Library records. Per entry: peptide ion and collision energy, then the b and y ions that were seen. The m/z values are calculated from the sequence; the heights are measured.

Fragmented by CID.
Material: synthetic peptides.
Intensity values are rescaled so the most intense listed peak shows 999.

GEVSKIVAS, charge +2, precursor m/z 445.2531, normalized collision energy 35
- 177.087 (246) y2;
- 187.071 (494) b2;
- 251.137 (1) b5^2+;
- 259.171 (13) y5^2+;
- 276.155 (36) y3;
- 286.140 (348) b3;
- 302.687 (1) y6^2+;
- 307.679 (7) b6^2+;
- 352.221 (358) y7^2+;
- 357.213 (21) b7^2+;
- 373.172 (120) b4;
- 389.239 (78) y4;
- 392.732 (350) b8^2+;
- 501.267 (64) b5;
- 517.334 (164) y5;
- 604.366 (977) y6;
- 614.351 (123) b6;
- 703.435 (999) y7;
- 713.419 (653) b7;
- 784.456 (451) b8;
- 832.477 (1) y8

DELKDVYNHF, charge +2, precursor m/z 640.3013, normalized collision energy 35
- 245.077 (258) b2;
- 301.145 (3) b5^2+;
- 303.145 (192) y2;
- 340.164 (15) y5^2+;
- 350.679 (2) b6^2+;
- 358.161 (125) b3;
- 417.188 (123) y3;
- 432.211 (1) b7^2+;
- 461.725 (131) y7^2+;
- 486.256 (79) b4;
- 489.232 (4) b8^2+;
- 518.267 (999) y8^2+;
- 557.762 (728) b9^2+;
- 580.251 (277) y4;
- 582.788 (370) y9^2+;
- 601.283 (277) b5;
- 679.320 (267) y5;
- 700.351 (175) b6;
- 794.347 (819) y6;
- 863.415 (124) b7;
- 922.442 (290) y7;
- 977.457 (234) b8;
- 1035.526 (91) y8;
- 1114.516 (31) b9

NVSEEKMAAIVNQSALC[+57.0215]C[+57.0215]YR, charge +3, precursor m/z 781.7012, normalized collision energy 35
- 301.151 (31) b3;
- 338.182 (89) y2;
- 344.169 (14) b6^2+;
- 430.193 (32) b4;
- 445.208 (11) b8^2+;
- 465.202 (50) y7^2+;
- 480.726 (75) b9^2+;
- 498.213 (416) y3;
- 529.231 (191) y8^2+;
- 537.268 (233) b10^2+;
- 559.236 (67) b5;
- 586.803 (639) b11^2+;
- 635.787 (206) y10^2+;
- 643.824 (73) b12^2+;
- 658.244 (999) y4;
- 687.331 (56) b6;
- 692.329 (166) y11^2+;
- 707.853 (585) b13^2+;
- 727.848 (205) y12^2+;
- 751.369 (635) b14^2+;
- 763.366 (876) y13^2+;
- 771.328 (737) y5;
- 818.371 (57) b7;
- 828.886 (41) y14^2+;
- 842.365 (660) y6;
- 843.430 (844) b16^2+;
- 889.408 (131) b8;
- 892.934 (41) y15^2+;
- 923.445 (360) b17^2+;
- 929.397 (718) y7;
- 957.455 (40) y16^2+;
- 960.445 (364) b9;
- 1003.461 (112) b18^2+;
- 1021.976 (39) y17^2+;
- 1057.455 (289) y8;
- 1065.492 (433) y18^2+;
- 1073.530 (573) b10;
- 1084.992 (573) b19^2+;
- 1171.498 (375) y9;
- 1172.598 (452) b11;
- 1270.567 (115) y10;
- 1286.641 (46) b12;
- 1414.699 (11) b13

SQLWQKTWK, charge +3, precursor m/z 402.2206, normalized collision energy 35
- 147.113 (3) y1;
- 167.100 (1) y2^2+;
- 216.098 (118) b2;
- 281.671 (10) y4^2+;
- 329.182 (15) b3;
- 333.192 (3) y2;
- 345.700 (7) y5^2+;
- 434.240 (14) y3;
- 436.735 (1) b7^2+;
- 438.740 (83) y6^2+;
- 495.282 (999) y7^2+;
- 515.261 (4) b4;
- 529.775 (1) b8^2+;
- 559.311 (40) y8^2+;
- 562.335 (9) y4;
- 643.320 (3) b5;
- 690.393 (12) y5;
- 771.415 (1) b6;
- 872.462 (1) b7;
- 876.473 (1) y6

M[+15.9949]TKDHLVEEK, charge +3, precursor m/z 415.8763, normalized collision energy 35
- 147.113 (183) y1;
- 189.096 (17) b3^2+;
- 203.103 (16) y3^2+;
- 249.090 (60) b2;
- 252.637 (24) y4^2+;
- 276.155 (708) y2;
- 309.179 (234) y5^2+;
- 315.139 (312) b5^2+;
- 371.681 (610) b6^2+;
- 377.185 (111) b3;
- 377.708 (191) y6^2+;
- 405.198 (265) y3;
- 421.215 (146) b7^2+;
- 435.222 (188) y7^2+;
- 485.737 (815) b8^2+;
- 492.212 (136) b4;
- 499.269 (172) y8^2+;
- 504.266 (999) y4;
- 549.793 (190) y9^2+;
- 550.258 (661) b9^2+;
- 617.350 (354) y5;
- 629.271 (303) b5;
- 742.355 (52) b6;
- 754.409 (12) y6;
- 841.424 (37) b7;
- 869.436 (24) y7;
- 970.466 (2) b8

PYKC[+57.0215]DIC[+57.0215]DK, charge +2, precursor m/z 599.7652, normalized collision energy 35
- 261.123 (259) b2;
- 262.140 (91) y2;
- 268.131 (6) y4^2+;
- 275.128 (15) b4^2+;
- 389.184 (209) b6^2+;
- 389.218 (209) b3;
- 422.170 (234) y3;
- 469.707 (589) y7^2+;
- 526.712 (351) b8^2+;
- 535.254 (700) y4;
- 549.249 (131) b4;
- 551.239 (621) y8^2+;
- 650.281 (193) y5;
- 664.276 (440) b5;
- 777.360 (205) b6;
- 810.312 (999) y6;
- 937.391 (136) b7;
- 938.407 (984) y7;
- 1052.418 (355) b8;
- 1101.470 (148) y8

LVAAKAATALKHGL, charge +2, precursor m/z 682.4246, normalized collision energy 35
- 213.160 (112) b2;
- 284.197 (151) b3;
- 313.205 (66) b7^2+;
- 326.182 (747) y3;
- 355.234 (153) b4;
- 370.227 (23) y7^2+;
- 399.248 (35) b9^2+;
- 441.264 (89) y9^2+;
- 454.277 (272) y4;
- 483.329 (161) b5;
- 505.311 (77) y10^2+;
- 540.830 (256) y11^2+;
- 554.366 (269) b6;
- 567.361 (410) y5;
- 576.348 (708) y12^2+;
- 588.367 (342) b12^2+;
- 616.877 (999) b13^2+;
- 625.403 (758) b7;
- 625.883 (758) y13^2+;
- 638.398 (537) y6;
- 726.451 (126) b8;
- 739.446 (263) y7;
- 797.488 (202) b9;
- 810.483 (417) y8;
- 881.520 (785) y9;
- 910.572 (444) b10;
- 1009.615 (197) y10;
- 1038.667 (520) b11;
- 1080.652 (56) y11;
- 1151.690 (128) y12;
- 1175.726 (18) b12;
- 1232.747 (17) b13;
- 1250.758 (4) y13

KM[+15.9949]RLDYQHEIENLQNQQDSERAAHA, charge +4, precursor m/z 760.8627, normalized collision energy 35
- 220.788 (8) b5^3+;
- 227.114 (99) y2;
- 247.793 (8) y7^3+;
- 263.148 (43) y5^2+;
- 273.165 (7) b4^2+;
- 275.143 (14) b6^3+;
- 276.138 (9) b2;
- 286.135 (12) y8^3+;
- 298.151 (35) y3;
- 317.829 (12) b7^3+;
- 330.679 (42) b5^2+;
- 363.515 (22) b8^3+;
- 369.188 (69) y4;
- 371.186 (170) y7^2+;
- 371.508 (170) y10^3+;
- 406.529 (21) b9^3+;
- 409.522 (20) y11^3+;
- 412.210 (32) b6^2+;
- 432.239 (42) b3;
- 444.224 (78) b10^3+;
- 452.208 (46) y12^3+;
- 476.239 (73) b7^2+;
- 487.238 (67) b11^3+;
- 492.728 (58) y9^2+;
- 525.252 (265) b12^3+;
- 525.289 (265) y5;
- 544.769 (494) b8^2+;
- 545.323 (494) b4;
- 556.758 (94) y10^2+;
- 562.947 (171) b13^3+;
- 609.290 (587) b9^2+;
- 613.779 (183) y11^2+;
- 643.648 (207) b15^3+;
- 651.640 (152) y17^3+;
- 654.332 (165) y6;
- 660.350 (569) b5;
- 665.832 (613) b10^2+;
- 677.808 (98) y12^2+;
- 686.334 (214) b16^3+;
- 697.326 (545) y18^3+;
- 730.354 (915) b11^2+;
- 734.350 (520) y13^2+;
- 740.013 (248) y19^3+;
- 741.364 (366) y7;
- 767.362 (41) b18^3+;
- 787.375 (369) b12^2+;
- 791.372 (210) y14^2+;
- 794.367 (637) y20^3+;
- 796.373 (60) b19^3+;
- 823.413 (42) b6;
- 832.709 (64) y21^3+;
- 839.387 (107) b20^3+;
- 843.917 (542) b13^2+;
- 855.893 (242) y15^2+;
- 856.391 (807) y8;
- 870.404 (170) y22^3+;
- 891.421 (202) b21^3+;
- 907.946 (620) b14^2+;
- 912.435 (999) y16^2+;
- 922.438 (74) y23^3+;
- 951.472 (207) b7;
- 964.968 (145) b15^2+;
- 971.450 (84) y24^3+;
- 976.956 (632) y17^2+;
- 984.449 (388) y9;
- 984.465 (388) b24^3+;
- 1045.486 (427) y18^2+;
- 1088.531 (45) b8;
- 1093.026 (31) b17^2+;
- 1109.515 (36) y19^2+;
- 1112.508 (91) y10;
- 1191.047 (48) y20^2+;
- 1217.573 (31) b9;
- 1226.551 (173) y11;
- 1248.560 (5) y21^2+;
- 1258.577 (51) b20^2+;
- 1330.657 (22) b10;
- 1336.628 (8) b21^2+;
- 1354.609 (25) y12;
- 1407.665 (2) b23^2+;
- 1456.671 (2) y24^2+;
- 1467.693 (20) y13;
- 1573.743 (2) b12;
- 1581.736 (8) y14;
- 1686.827 (3) b13;
- 1710.779 (2) y15;
- 1823.863 (3) y16

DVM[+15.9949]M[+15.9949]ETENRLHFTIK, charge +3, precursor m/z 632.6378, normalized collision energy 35
- 181.126 (3) y3^2+;
- 215.103 (50) b2;
- 260.197 (40) y2;
- 323.190 (1) y5^2+;
- 361.245 (19) y3;
- 362.138 (53) b3;
- 457.782 (48) y7^2+;
- 508.313 (33) y4;
- 509.173 (62) b4;
- 514.804 (106) y8^2+;
- 569.729 (67) b9^2+;
- 579.325 (91) y9^2+;
- 626.271 (68) b10^2+;
- 638.216 (18) b5;
- 645.372 (34) y5;
- 694.370 (209) y11^2+;
- 694.800 (209) b11^2+;
- 739.264 (30) b6;
- 758.456 (53) y6;
- 767.888 (493) y12^2+;
- 768.334 (493) b12^2+;
- 818.858 (54) b13^2+;
- 841.405 (999) y13^2+;
- 868.306 (14) b7;
- 875.400 (104) b14^2+;
- 890.940 (58) y14^2+;
- 914.557 (6) y7;
- 982.349 (6) b8;
- 1028.600 (6) y8;
- 1138.450 (1) b9;
- 1251.534 (1) b10;
- 1258.690 (2) y10;
- 1387.733 (2) y11

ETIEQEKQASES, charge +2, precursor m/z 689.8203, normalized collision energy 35
- 231.098 (10) b2;
- 235.092 (57) y2;
- 322.124 (107) y3;
- 344.182 (21) b3;
- 393.162 (56) y4;
- 429.714 (9) b7^2+;
- 453.712 (3) y8^2+;
- 473.224 (57) b4;
- 493.743 (12) b8^2+;
- 518.233 (17) y9^2+;
- 521.220 (94) y5;
- 529.262 (80) b9^2+;
- 572.778 (135) b10^2+;
- 574.775 (98) y10^2+;
- 601.283 (95) b5;
- 625.299 (12) y11^2+;
- 637.299 (999) b11^2+;
- 649.315 (214) y6;
- 730.325 (154) b6;
- 778.358 (136) y7;
- 858.420 (72) b7;
- 906.416 (145) y8;
- 986.479 (119) b8;
- 1035.459 (130) y9;
- 1057.516 (438) b9;
- 1144.548 (271) b10;
- 1148.543 (36) y10;
- 1273.591 (9) b11